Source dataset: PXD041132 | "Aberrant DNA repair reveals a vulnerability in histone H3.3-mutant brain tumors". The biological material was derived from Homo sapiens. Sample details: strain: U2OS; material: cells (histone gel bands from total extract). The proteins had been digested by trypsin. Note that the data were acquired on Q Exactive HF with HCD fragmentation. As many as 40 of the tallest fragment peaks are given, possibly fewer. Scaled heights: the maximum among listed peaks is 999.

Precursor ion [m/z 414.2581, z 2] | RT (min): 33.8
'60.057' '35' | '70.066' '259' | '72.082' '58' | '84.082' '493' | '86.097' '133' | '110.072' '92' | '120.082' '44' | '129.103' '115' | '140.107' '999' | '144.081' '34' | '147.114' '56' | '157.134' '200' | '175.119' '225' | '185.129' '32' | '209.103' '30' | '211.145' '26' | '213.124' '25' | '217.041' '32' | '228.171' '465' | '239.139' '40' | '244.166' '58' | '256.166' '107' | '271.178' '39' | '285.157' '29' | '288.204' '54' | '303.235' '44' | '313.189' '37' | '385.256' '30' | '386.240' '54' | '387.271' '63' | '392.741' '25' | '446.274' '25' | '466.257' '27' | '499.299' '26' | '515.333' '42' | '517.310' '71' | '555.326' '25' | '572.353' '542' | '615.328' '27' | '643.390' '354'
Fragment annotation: 175.119 y1, 288.204 y2, 387.271 y3, 515.333 y4, 572.353 y5, 643.390 y6, 256.166 b2, 313.189 b3, 271.178 y2-NH3, 555.326 y5-NH3, 239.139 b2-NH3, 157.134 a1, 228.171 a2, 285.157 internal GQV, 72.082 V immonium, 86.097 L/I immonium
Top hit: K(prop)AGQVIR
Confidence: 0.70
Close rivals: (prop)-KAGQVIR (0.20)
The peaks do not settle the modification site.
Observed mass: 826.502 Da